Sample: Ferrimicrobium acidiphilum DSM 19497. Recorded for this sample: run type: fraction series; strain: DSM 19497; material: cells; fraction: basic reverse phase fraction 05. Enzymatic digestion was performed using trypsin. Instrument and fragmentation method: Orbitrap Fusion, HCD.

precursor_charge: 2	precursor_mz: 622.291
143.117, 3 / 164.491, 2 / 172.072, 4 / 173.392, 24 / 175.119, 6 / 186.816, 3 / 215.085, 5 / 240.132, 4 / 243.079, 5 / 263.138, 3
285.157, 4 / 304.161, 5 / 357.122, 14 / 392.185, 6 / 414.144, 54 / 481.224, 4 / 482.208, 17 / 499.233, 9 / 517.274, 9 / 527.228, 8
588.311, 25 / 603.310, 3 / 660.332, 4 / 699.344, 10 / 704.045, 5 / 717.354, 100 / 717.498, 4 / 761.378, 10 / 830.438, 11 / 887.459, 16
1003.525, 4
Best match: C[Pyro-carbamidomethyl]VNGIEANVER - leaning, 75%
Neutral mass: 1242.567 Da
What each peak is: 175.119 y1, 304.161 y2, 517.274 y4, 588.311 y5, 717.354 y6, 830.438 y7, 887.459 y8, 243.079 b2, 357.122 b3, 414.144 b4, 527.228 b5, 699.344 y6-H2O, 215.085 a2, 499.233 a5, 172.072 internal NG, 285.157 internal NGI